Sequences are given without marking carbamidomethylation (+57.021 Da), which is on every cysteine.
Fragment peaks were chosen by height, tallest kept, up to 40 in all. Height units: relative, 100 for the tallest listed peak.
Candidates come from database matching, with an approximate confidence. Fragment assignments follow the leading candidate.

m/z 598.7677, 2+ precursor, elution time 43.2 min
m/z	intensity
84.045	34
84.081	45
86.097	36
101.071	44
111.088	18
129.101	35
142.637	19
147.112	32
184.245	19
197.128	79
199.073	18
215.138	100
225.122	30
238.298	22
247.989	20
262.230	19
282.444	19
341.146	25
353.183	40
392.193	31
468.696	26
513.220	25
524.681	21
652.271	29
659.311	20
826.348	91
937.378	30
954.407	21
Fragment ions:
215.138  a2
826.348  y7
84.081  immonium K-NH3
101.071  immonium Q
353.183  b3-H2O
86.097  immonium L/I
129.101  y1-H2O
84.045  immonium E-H2O
147.112  y1
392.193  y3
937.378  y8-NH3
225.122  b2-H2O
652.271  y5
468.696  y8-H2O^2
954.407  y8
Putative peptide: EIQSSMENMK, confident, 99%
Mods: none
Error: -0.4 ppm
Intensity explained: 66%
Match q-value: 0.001
Species: Bacillus atrophaeus
Residues the ladder does not order: E1-I2, M6-E7, N8-M9

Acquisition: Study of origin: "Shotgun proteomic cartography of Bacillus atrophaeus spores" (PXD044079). Species sampled: Bacillus atrophaeus ATCC 9372. Sample details: strain: ATCC 9372; material: spores; extract: SDS-PAGE single band, trypsin digest. The digest was prepared with trypsin. Instrument used: Q Exactive HF.